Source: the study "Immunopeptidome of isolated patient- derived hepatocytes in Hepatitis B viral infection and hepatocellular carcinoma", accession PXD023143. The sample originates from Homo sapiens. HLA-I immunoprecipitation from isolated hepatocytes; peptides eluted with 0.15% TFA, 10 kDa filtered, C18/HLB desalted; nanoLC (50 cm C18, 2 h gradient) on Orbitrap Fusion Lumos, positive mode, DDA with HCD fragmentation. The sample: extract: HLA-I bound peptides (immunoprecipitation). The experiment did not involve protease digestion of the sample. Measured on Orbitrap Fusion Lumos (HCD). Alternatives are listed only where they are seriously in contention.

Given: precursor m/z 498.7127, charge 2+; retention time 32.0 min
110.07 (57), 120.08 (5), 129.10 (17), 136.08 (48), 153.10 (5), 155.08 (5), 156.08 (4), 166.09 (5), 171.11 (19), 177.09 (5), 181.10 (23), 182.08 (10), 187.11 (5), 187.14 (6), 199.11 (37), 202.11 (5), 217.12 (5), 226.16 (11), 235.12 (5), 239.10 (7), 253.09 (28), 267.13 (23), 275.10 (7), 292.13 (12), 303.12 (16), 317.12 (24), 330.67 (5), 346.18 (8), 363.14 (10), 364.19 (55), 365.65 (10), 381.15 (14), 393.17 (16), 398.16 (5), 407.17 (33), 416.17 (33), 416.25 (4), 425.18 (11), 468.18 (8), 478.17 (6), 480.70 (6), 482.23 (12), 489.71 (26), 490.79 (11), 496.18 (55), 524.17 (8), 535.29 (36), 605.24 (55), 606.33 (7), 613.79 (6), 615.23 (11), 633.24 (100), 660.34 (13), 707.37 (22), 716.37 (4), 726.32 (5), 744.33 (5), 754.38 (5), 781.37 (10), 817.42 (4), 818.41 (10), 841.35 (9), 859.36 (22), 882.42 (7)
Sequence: HDQDHPTF (0.99)
PTMs: none; Calculated monoisotopic mass: 995.4097 Da; Mass error: +1.1 ppm; Explained intensity: 65%; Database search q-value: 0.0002; Taxon: Homo sapiens; Observed mass: 995.411 Da
Peak labels: 110.07 H immonium, 120.08 F immonium, 166.09 y1, 171.11 int PT-CO, 181.10 int PT-H2O, 199.11 int PT, 235.12 int HP, 253.09 b2, 267.13 y2, 317.12 b5++, 346.18 y3-H2O, 363.14 b3-H2O, 364.19 y3, 365.65 b6++, 381.15 b3, 407.17 b7-H2O++, 416.17 b7++, 468.18 a4, 478.17 b4-H2O, 489.71 prec-H2O++, 496.18 b4, 605.24 a5, 615.23 b5-H2O, 633.24 b5, 726.32 y6-H2O, 744.33 y6, 841.35 y7-H2O, 859.36 y7